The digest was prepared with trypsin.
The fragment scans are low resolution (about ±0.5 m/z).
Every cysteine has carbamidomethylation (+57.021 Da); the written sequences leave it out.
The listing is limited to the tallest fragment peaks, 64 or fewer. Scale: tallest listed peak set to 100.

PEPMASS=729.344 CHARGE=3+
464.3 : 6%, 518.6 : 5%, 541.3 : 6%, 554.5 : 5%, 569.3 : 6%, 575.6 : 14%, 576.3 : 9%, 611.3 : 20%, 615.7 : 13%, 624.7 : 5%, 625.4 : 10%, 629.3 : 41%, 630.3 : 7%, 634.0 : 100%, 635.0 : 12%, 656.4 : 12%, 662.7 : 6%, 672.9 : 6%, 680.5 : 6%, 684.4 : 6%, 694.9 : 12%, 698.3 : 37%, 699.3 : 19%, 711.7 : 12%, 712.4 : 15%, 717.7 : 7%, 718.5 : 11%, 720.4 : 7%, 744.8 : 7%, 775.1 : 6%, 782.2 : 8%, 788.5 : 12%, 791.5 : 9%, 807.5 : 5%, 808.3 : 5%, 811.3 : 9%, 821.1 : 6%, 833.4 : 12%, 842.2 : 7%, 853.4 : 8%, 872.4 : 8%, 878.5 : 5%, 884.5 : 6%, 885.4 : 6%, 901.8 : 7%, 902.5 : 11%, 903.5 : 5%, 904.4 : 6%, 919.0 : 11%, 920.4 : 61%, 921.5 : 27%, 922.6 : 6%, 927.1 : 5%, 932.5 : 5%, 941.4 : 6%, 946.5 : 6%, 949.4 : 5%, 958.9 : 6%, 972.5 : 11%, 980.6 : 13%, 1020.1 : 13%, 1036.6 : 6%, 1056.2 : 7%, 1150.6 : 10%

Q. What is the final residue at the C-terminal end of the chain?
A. The residue is arginine (R).

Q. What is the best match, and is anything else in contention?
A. LLYSQSDIPIDGWSFECR (99%)

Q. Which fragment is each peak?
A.
y3	464.3
y9-H2O++	576.3
y4	611.3
y10++	634.0
y5	698.3
y5 isotope	699.3
b14++	788.5
y13++	791.5
b7	807.5
y6	884.5
b8-H2O	902.5
b8	920.4
b8 isotope	921.5
y7	941.4
y16++	980.6

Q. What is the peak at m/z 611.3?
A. The signal at m/z 611.3 corresponds to y4, namely the last 4 residues (FECR), charge 1+.

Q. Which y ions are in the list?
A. y3, y4, y5, y6, y7, y10, y13 and y16.

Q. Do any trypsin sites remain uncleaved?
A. None present.